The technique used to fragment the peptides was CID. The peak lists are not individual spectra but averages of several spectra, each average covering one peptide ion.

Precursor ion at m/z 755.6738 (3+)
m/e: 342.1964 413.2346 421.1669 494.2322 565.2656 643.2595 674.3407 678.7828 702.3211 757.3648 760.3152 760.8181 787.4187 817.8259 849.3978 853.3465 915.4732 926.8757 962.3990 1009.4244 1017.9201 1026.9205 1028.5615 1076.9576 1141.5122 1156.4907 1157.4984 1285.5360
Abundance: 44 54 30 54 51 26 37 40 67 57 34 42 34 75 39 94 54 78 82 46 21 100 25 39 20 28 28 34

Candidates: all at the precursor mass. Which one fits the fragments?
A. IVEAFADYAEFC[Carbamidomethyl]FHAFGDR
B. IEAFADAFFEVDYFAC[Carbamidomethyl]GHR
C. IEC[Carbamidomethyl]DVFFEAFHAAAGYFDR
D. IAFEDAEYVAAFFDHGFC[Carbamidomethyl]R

Option A. Matching b and y ions: 17 for A, 1 for B, 0 for C and 1 for D.

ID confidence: 0.99
Assignments:
494.23	y4
565.27	y5
702.32	y6
849.40	y7
1009.42	y8
1156.49	y9
1285.54	y10
643.26	y10 2+
678.78	y11 2+
760.32	y12 2+
817.83	y13 2+
853.35	y14 2+
926.88	y15 2+
962.40	y16 2+
1026.92	y17 2+
342.20	b3
413.23	b4
1017.92	y17-H2O 2+
421.17	internal ADYA
760.82	y12 2+ iso1
1157.50	y9 iso1